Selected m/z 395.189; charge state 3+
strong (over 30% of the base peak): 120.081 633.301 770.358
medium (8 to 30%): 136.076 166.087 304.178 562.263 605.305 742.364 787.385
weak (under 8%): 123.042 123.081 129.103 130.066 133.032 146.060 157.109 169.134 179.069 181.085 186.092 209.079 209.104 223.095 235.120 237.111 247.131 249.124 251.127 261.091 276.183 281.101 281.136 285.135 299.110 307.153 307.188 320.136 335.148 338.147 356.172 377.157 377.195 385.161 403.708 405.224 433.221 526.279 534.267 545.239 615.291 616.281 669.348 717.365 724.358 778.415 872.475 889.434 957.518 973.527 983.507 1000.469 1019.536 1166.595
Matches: {"RFEEAHFTF": "confident"}
Molecular formula: C56H74N14O15
Calculated monoisotopic mass: 1182.5458 Da
Backbone bonds with an ion: 6 of 8
Species: Homo sapiens
Observed mass: 1182.545 Da
Order taken from the database: R1-F2, F7-T8
Fragment ions: {"120.081": "imm(F)", "166.087": "y1", "209.104": "internal-AH", "249.124": "y2-H2O", "276.183": "a2", "285.135": "internal-HF", "304.178": "b2", "320.136": "internal-EAH-H2O", "338.147": "internal-EAH", "356.172": "internal-AHF", "405.224": "a3", "433.221": "b3", "534.267": "a4", "545.239": "b4-NH3", "562.263": "b4", "605.305": "a5", "615.291": "b5-H2O", "633.301": "b5", "742.364": "a6", "770.358": "b6", "1000.469": "b8-H2O"}

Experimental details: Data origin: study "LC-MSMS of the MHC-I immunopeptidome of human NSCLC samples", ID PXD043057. Organism(s): Homo sapiens. The spectra come from peptides that were not subjected to protease digestion. Acquisition was done on orbitrap.